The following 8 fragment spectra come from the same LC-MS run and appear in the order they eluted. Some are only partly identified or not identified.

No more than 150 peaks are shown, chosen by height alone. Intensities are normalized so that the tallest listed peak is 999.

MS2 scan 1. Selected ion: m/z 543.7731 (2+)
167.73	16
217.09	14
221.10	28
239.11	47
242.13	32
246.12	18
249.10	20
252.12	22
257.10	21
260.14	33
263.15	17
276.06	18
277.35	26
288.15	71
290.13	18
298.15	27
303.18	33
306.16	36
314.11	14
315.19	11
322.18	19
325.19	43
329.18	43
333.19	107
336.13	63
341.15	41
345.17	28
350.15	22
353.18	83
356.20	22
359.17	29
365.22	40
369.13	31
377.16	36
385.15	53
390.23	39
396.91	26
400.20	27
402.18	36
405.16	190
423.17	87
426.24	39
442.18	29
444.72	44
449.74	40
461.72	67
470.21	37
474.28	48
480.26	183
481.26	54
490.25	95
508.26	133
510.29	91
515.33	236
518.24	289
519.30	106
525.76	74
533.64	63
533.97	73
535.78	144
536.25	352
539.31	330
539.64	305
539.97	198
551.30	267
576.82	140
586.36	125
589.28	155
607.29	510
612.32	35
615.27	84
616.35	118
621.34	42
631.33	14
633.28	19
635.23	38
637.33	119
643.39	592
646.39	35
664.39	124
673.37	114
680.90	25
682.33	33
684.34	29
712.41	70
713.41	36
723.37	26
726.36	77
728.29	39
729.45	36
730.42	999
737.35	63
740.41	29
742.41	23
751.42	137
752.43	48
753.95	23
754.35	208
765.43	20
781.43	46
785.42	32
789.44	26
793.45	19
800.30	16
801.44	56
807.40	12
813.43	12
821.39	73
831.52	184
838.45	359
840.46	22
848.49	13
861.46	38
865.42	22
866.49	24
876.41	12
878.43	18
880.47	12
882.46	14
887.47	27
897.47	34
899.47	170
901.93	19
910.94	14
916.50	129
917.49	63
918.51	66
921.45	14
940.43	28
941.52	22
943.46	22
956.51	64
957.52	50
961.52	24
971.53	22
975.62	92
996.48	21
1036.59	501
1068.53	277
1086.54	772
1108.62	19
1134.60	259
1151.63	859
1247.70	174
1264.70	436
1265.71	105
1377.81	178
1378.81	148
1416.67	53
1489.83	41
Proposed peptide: [-18.0106]-EHSSLAFWK 65%
Annotation:
m/z 333.19: y2+
m/z 480.26: y3+
m/z 551.30: y4+
m/z 664.39: y5+
m/z 751.42: y6+
m/z 838.45: y7+
m/z 249.10: b2+
m/z 336.13: b3+
m/z 423.17: b4+
m/z 536.25: b5+
m/z 607.29: b6+
m/z 754.35: b7+
m/z 940.43: b8+
m/z 405.16: b4-H2O+
m/z 518.24: b5-H2O+
m/z 589.28: b6-H2O+
m/z 461.72: b8-H2O++
m/z 221.10: a2+
m/z 726.36: a7+
m/z 1086.54: precursor+
m/z 752.43: y6+ M+1

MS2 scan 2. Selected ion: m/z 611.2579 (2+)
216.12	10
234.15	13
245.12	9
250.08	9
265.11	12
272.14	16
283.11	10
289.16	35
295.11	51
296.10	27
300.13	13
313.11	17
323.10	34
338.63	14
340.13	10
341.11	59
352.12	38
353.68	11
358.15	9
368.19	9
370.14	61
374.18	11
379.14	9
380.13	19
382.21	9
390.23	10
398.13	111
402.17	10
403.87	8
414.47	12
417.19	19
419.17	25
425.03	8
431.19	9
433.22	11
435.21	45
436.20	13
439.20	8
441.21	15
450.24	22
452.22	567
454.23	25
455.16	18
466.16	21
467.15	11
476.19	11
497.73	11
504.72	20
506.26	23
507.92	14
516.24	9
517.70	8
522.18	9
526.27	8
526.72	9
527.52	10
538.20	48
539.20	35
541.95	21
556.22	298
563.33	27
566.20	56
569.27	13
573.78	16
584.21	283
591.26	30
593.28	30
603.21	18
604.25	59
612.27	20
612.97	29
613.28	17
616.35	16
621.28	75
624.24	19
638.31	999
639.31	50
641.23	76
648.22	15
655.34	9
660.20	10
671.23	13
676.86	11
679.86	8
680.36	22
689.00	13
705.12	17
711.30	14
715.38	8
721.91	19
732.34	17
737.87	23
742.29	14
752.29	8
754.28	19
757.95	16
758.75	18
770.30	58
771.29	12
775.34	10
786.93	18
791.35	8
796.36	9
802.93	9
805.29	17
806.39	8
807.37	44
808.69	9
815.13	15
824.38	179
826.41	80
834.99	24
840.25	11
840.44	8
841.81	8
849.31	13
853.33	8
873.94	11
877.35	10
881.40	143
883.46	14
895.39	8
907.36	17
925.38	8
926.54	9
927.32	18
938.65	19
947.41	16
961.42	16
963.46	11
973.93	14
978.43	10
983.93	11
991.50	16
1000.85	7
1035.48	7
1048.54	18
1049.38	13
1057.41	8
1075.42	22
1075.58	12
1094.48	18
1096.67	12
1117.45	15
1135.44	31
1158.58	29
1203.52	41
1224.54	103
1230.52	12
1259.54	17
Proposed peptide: [-18.0106]-EDGGGWWYNR 70%
Annotation:
m/z 289.16: y2+
m/z 452.22: y3+
m/z 638.31: y4+
m/z 824.38: y5+
m/z 881.40: y6+
m/z 441.21: y6++
m/z 341.11: b4+
m/z 398.13: b5+
m/z 584.21: b6+
m/z 770.30: b7+
m/z 272.14: y2-NH3+
m/z 435.21: y3-NH3+
m/z 621.28: y4-NH3+
m/z 807.37: y5-NH3+
m/z 978.43: y8-NH3+
m/z 323.10: b4-H2O+
m/z 380.13: b5-H2O+
m/z 566.20: b6-H2O+
m/z 752.29: b7-H2O+
m/z 313.11: a4+
m/z 556.22: a6+
m/z 742.29: a7+
m/z 639.31: y4+ M+1

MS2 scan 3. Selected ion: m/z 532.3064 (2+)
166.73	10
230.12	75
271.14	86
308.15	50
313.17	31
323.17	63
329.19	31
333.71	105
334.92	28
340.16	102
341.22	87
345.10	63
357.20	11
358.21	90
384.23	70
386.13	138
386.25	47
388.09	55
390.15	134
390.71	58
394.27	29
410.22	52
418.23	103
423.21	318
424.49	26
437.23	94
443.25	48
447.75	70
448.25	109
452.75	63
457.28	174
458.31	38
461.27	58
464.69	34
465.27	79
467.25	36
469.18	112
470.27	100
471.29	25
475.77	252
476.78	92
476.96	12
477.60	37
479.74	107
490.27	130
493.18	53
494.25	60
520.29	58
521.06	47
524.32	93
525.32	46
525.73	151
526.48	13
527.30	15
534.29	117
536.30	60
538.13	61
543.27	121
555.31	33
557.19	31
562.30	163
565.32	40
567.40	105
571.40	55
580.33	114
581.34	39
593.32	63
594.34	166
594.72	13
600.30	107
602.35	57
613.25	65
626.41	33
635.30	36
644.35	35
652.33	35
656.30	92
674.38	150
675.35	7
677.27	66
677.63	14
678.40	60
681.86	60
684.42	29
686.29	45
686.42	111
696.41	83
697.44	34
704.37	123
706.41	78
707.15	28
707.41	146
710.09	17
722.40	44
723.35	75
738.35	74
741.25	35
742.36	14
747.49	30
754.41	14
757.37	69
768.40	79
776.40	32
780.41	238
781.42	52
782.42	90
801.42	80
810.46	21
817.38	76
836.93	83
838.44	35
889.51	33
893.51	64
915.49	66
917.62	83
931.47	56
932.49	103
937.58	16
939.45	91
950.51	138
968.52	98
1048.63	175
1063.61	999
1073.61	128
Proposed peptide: LGIWHVPNK 85%
Molecular formula: C51H78N14O11
Order not fixed by the main ion series: P7-K9
Annotation:
m/z 358.21: y3+
m/z 457.28: y4+
m/z 594.34: y5+
m/z 780.41: y6+
m/z 390.71: y6++
m/z 893.51: y7+
m/z 950.51: y8+
m/z 475.77: y8++
m/z 470.27: b4+
m/z 706.41: b6+
m/z 467.25: y8-NH3++
m/z 1063.61: precursor+
m/z 781.42: y6+ M+1

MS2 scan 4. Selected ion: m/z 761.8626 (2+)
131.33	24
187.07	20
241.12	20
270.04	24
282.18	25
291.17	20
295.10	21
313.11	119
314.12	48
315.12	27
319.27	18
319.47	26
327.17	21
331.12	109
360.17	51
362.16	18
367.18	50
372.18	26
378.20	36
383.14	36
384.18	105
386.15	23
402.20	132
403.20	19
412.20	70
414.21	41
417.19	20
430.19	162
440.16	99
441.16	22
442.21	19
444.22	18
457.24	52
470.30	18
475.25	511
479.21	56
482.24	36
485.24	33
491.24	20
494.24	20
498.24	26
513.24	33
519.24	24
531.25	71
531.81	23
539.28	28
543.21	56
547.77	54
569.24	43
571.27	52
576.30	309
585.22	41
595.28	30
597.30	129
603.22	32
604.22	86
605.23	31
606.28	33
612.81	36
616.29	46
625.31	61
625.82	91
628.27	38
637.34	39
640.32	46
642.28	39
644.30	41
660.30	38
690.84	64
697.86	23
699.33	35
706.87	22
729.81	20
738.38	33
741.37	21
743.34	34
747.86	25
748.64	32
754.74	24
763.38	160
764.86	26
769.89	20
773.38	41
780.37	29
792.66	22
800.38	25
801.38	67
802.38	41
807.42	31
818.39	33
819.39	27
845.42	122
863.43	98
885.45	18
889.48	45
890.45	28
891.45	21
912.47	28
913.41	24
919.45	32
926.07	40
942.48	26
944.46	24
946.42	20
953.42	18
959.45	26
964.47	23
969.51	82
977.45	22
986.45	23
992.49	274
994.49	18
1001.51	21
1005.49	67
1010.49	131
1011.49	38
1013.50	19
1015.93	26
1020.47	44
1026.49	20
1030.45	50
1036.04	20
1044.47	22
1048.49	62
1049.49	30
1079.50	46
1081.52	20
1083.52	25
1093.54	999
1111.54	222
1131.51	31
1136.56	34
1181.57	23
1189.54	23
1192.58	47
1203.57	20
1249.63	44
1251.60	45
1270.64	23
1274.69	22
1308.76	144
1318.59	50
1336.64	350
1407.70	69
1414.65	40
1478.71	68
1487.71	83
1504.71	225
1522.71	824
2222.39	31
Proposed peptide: DASGVT[-18.0106]FTWTPSSGK 65%; alternatively DASGVTFT[-18.0106]WTPSSGK 20%
The peaks do not settle the modification site.
Annotation (first sequence):
m/z 291.17: y3+
m/z 378.20: y4+
m/z 475.25: y5+
m/z 576.30: y6+
m/z 863.43: y8+
m/z 1010.49: y9+
m/z 1093.54: y10+
m/z 1192.58: y11+
m/z 1249.63: y12+
m/z 625.31: y12++
m/z 1336.64: y13+
m/z 1407.70: y14+
m/z 331.12: b4+
m/z 430.19: b5+
m/z 513.24: b6+
m/z 660.30: b7+
m/z 1048.49: b10+
m/z 457.24: y5-H2O+
m/z 845.42: y8-H2O+
m/z 992.49: y9-H2O+
m/z 313.11: b4-H2O+
m/z 642.28: b7-H2O+
m/z 743.34: b8-H2O+
m/z 1030.45: b10-H2O+
m/z 402.20: a5+
m/z 485.24: a6+
m/z 1522.71: precursor+
m/z 327.17: internal SGVT[-18.0106]
m/z 403.20: a5+ M+1
m/z 625.82: y12++ M+1
m/z 1011.49: y9+ M+1
m/z 1049.49: b10+ M+1

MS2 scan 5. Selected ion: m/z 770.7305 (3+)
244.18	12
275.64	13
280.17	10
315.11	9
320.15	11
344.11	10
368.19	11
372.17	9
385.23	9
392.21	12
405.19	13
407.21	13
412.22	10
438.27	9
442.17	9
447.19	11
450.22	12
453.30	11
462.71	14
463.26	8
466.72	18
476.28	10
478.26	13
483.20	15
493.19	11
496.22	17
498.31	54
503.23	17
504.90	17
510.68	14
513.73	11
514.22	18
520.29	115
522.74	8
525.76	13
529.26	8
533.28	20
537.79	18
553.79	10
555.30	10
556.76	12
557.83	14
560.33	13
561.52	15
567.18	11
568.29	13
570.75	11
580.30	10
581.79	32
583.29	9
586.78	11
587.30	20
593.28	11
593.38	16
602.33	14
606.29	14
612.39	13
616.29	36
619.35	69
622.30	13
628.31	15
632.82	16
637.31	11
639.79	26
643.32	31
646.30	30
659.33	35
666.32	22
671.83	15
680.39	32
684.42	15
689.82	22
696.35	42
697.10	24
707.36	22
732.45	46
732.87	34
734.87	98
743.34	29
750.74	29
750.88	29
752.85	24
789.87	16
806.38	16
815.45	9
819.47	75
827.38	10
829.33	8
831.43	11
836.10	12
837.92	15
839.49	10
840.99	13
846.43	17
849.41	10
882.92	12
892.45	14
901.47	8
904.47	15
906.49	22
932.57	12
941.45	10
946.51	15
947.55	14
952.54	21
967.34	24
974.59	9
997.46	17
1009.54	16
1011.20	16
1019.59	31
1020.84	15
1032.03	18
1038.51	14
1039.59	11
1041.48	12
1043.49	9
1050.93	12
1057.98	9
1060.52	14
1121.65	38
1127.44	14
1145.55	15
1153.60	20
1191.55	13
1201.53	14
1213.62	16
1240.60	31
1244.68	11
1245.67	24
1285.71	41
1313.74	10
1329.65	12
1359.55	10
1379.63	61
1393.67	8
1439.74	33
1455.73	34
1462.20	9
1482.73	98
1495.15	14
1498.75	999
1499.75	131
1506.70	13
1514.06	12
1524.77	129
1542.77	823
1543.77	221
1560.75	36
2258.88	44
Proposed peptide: EFSHLGKEDFTSLSLVLYS[-18.0106]R 40%
Annotation:
m/z 407.21: y3+
m/z 520.29: y4+
m/z 619.35: y5+
m/z 732.45: y6+
m/z 819.47: y7+
m/z 932.57: y8+
m/z 1019.59: y9+
m/z 1043.49: b9+
m/z 646.30: b11++
m/z 689.82: b12++
m/z 789.87: b14++
m/z 846.43: b15++
m/z 602.33: y5-NH3+
m/z 483.20: b4-H2O+
m/z 513.73: b9-NH3++
m/z 586.78: b10-H2O++
m/z 1560.75: b14-H2O+
m/z 837.92: b15-NH3++

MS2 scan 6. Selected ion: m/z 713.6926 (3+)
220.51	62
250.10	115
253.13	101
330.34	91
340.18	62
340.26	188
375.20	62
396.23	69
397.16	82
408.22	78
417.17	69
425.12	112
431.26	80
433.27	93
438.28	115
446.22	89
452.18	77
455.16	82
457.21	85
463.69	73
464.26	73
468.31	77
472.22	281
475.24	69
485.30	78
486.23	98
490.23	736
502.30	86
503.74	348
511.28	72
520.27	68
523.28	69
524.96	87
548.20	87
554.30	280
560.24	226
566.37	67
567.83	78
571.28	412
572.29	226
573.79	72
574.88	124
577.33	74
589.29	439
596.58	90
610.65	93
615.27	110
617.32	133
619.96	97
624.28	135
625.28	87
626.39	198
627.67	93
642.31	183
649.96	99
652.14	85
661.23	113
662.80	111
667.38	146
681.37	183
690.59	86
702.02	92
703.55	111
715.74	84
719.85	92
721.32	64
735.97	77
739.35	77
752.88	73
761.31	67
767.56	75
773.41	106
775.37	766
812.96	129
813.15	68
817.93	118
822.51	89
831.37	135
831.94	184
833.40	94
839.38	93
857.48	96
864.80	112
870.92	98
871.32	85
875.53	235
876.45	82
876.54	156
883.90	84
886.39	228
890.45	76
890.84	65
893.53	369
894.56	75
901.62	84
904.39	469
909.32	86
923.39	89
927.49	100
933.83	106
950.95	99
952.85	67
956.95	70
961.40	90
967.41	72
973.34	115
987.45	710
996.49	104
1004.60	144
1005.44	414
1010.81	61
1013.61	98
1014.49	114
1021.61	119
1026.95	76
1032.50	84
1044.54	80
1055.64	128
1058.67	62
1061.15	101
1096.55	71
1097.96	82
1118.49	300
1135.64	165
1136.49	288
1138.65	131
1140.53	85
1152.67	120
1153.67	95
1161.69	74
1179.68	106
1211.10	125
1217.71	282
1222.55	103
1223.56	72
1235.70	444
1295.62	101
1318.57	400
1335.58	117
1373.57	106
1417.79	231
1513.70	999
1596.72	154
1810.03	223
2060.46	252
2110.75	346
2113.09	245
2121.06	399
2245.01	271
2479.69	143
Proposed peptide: ILLQGTPVAQMT[-18.0106]EDAVDAER 55%
Annotation:
m/z 375.20: y3+
m/z 490.23: y4+
m/z 589.29: y5+
m/z 775.37: y7+
m/z 904.39: y8+
m/z 987.45: y9+
m/z 1118.49: y10+
m/z 1513.70: y14+
m/z 956.95: y18++
m/z 340.26: b3+
m/z 468.31: b4+
m/z 626.39: b6+
m/z 822.51: b8+
m/z 893.53: b9+
m/z 1021.61: b10+
m/z 1152.67: b11+
m/z 1235.70: b12+
m/z 472.22: y4-H2O+
m/z 571.28: y5-H2O+
m/z 642.31: y6-H2O+
m/z 886.39: y8-H2O+
m/z 615.27: y11-NH3++
m/z 1596.72: y15-H2O+
m/z 875.53: b9-H2O+
m/z 1004.60: b10-NH3+
m/z 1135.64: b11-NH3+
m/z 396.23: internal PVAQ
m/z 572.29: y5-H2O+ M+1
m/z 876.54: b9-H2O+ M+1
m/z 1153.67: b11+ M+1

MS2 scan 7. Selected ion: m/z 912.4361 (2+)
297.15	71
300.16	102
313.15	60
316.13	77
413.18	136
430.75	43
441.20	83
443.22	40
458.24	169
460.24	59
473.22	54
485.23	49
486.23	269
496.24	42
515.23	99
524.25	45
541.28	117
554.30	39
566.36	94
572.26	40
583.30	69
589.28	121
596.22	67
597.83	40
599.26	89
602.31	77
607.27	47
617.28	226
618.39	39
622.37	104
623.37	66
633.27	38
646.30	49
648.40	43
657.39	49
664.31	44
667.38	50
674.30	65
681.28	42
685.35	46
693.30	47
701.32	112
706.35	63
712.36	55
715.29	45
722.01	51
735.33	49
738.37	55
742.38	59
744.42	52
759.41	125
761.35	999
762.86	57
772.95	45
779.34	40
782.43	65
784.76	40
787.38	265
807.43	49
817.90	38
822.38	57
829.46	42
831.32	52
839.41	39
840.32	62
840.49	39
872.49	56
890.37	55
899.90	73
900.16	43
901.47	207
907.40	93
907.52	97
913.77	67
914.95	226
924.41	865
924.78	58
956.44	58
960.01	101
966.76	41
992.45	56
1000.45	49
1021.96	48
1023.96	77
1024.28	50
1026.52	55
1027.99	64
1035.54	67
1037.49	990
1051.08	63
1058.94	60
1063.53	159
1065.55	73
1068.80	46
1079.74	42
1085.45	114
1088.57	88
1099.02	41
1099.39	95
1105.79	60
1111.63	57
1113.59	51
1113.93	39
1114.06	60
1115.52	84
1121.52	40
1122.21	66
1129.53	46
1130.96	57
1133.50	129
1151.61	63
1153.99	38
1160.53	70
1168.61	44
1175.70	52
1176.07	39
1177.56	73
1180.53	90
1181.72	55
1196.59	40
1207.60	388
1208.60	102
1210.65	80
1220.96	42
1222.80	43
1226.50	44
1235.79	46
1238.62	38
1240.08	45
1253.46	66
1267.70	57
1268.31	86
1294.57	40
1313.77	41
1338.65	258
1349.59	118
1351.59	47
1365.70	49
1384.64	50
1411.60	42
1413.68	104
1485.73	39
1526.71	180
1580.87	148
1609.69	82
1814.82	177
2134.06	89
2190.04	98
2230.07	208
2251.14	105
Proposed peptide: unknown

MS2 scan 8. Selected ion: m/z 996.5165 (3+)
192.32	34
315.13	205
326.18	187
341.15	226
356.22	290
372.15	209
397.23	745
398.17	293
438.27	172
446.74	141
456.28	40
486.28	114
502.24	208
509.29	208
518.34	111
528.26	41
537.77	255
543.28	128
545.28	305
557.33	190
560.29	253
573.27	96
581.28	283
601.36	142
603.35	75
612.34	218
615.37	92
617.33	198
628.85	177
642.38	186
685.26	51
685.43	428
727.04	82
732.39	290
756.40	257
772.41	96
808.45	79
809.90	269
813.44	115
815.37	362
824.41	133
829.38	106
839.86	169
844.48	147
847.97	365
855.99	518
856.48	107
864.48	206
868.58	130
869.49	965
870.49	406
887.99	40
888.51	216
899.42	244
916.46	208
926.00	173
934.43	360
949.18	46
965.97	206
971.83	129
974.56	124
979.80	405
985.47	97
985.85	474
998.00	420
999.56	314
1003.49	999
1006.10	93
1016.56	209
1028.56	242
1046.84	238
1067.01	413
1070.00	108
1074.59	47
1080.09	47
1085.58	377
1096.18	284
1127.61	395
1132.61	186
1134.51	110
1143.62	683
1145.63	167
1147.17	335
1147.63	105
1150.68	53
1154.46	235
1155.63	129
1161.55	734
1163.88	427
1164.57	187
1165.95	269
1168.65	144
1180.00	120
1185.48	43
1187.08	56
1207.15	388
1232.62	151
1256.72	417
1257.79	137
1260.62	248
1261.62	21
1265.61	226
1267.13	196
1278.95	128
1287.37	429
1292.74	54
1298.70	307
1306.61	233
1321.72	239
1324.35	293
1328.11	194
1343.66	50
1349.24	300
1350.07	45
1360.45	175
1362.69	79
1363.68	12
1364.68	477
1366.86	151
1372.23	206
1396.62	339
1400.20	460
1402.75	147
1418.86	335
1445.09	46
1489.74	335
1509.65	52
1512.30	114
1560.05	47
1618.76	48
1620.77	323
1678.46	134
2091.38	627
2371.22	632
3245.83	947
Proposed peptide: [+26.0157]-LWAYLTIQQLLEQTVSASDADQQALR 40%
Annotation:
m/z 615.37: y5+
m/z 916.46: y8+
m/z 1003.49: y9+
m/z 502.24: y9++
m/z 537.77: y10++
m/z 1161.55: y11+
m/z 581.28: y11++
m/z 1260.62: y12+
m/z 1489.74: y14+
m/z 1618.76: y15+
m/z 809.90: y15++
m/z 326.18: b2+
m/z 397.23: b3+
m/z 560.29: b4+
m/z 1143.62: b9+
m/z 1256.72: b10+
m/z 899.42: y8-NH3+
m/z 985.47: y9-H2O+
m/z 1343.66: y13-H2O+
m/z 756.40: b6-H2O+
m/z 869.49: b7-H2O+
m/z 315.13: internal ADQ
m/z 356.22: internal LLE
m/z 372.15: internal DQQ
m/z 870.49: b7-H2O+ M+1
m/z 1261.62: y12+ M+1

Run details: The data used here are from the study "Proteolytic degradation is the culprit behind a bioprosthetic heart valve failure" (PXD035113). The sample analysed here came from Homo sapiens. The study asks which factors drive structural valve deterioration of bioprosthetic heart valves fixed with ethylene glycol diglycidyl ether (EGDE) instead of glutaraldehyde. Proteomes of EGDE-treated bioprosthetic valves explanted because of structural valve deterioration were compared with native aortic valves excised for calcific aortic valve disease. Leaflet tissue homogenised in T-PER with protease inhibitors, acetone precipitation, urea, DTT/iodoacetamide, trypsin digestion, C18 ZipTip desalting; nanoUHPLC C18 (Bruker Fifteen column), timsTOF Pro DDA-PASEF, positive mode. Digestion: trypsin.